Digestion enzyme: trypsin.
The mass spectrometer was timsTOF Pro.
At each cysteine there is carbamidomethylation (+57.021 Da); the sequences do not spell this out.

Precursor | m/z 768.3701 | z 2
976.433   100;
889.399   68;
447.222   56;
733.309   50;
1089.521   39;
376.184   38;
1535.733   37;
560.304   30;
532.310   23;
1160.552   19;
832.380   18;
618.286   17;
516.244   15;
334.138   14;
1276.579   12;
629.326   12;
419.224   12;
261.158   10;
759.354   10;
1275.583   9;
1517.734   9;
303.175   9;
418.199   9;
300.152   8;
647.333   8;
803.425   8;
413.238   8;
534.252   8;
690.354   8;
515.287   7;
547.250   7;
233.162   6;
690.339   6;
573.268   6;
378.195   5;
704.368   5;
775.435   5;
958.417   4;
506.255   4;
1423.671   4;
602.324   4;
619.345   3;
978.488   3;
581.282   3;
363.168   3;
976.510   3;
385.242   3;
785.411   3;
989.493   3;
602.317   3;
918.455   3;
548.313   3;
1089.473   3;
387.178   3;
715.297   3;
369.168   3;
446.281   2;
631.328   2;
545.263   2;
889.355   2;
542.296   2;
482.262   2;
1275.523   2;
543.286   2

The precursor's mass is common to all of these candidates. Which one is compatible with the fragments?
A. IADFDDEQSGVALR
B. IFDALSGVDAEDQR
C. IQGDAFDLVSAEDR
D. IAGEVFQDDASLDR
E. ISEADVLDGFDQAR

B; IFDALSGVDAEDQR. The b and y ions that match come to 4 for A, 21 for B, 0 for C, 0 for D and 0 for E.

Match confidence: 0.99
Assignments: 976.433: y9 | 889.399: y8 | 447.222: b4 | 733.309: y6 | 1089.521: y10 | 376.184: b3 | 1535.733: parent | 560.304: b5 | 532.310: a5 | 1160.552: y11 | 832.380: y7 | 618.286: y5 | 334.138: FDA internal | 1276.579: y12 iso1 | 629.326: b6-H2O | 261.158: b2 | 759.354: parent-H2O++ | 1275.583: y12 | 303.175: y2 | 418.199: y3 | 300.152: DAL internal | 647.333: b6 | 803.425: b8 | 547.250: y4 | 233.162: a2 | 704.368: b7 | 775.435: a8 | 958.417: y9-H2O | 619.345: a6 | 785.411: b8-H2O | 989.493: b10 | 918.455: b9 | 715.297: y6-H2O | 545.263: y10++ | 542.296: b5-H2O